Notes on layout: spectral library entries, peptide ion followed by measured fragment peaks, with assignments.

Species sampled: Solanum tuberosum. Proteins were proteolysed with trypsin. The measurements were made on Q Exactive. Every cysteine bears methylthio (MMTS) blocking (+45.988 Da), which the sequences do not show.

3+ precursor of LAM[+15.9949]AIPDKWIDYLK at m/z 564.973
101.0859: 6
102.0539: 5
110.0716: 9
120.0783: 28
127.0862: 9
129.1019: 96 y_1-H2O
130.0819: 38
136.0766: 48 imm. Y
138.0560: 36
147.1128: 53 y_1
155.0845: 19
157.1325: 100 a_2
159.0907: 26 imm. W
169.1241: 7
173.1075: 7
175.1175: 5
183.1330: 6
185.1369: 76
187.1075: 5
191.0898: 19
199.1652: 6
201.1151: 9
202.0558: 17
213.1107: 22
219.0816: 75
226.1256: 23
229.1204: 6
240.1508: 16
242.1800: 5
244.1532: 22
249.1531: 12
251.0956: 7
260.1963: 19 y_2
268.1663: 20 b_3-CH4SO
272.1643: 8
279.0978: 7
290.1175: 54 internal-AM[+15.9949]A
311.2044: 6
318.1128: 6
323.1720: 9
332.1643: 51 b_3
339.2043: 6 b_4-CH4SO
341.1826: 32 internal-PDK
375.2063: 15 a_4
392.1829: 11 internal-IDY
403.2014: 24 b_4
415.1962: 6 internal-WID
423.2606: 25 y_3
452.2863: 7 b_5-CH4SO
488.2919: 5
527.2620: 13 internal-PDKW
538.2883: 24 y_4
578.2556: 7
589.3165: 22 y_9 2+
640.3453: 10 internal-PDKWI
651.3710: 25 y_5
755.3726: 19 internal-PDKWID
837.4505: 27 y_6
918.4374: 18
920.4727: 6
965.5450: 11 y_7
1031.5214: 16
1080.5739: 7 y_8
1177.6261: 53 y_9
Certainty: 99%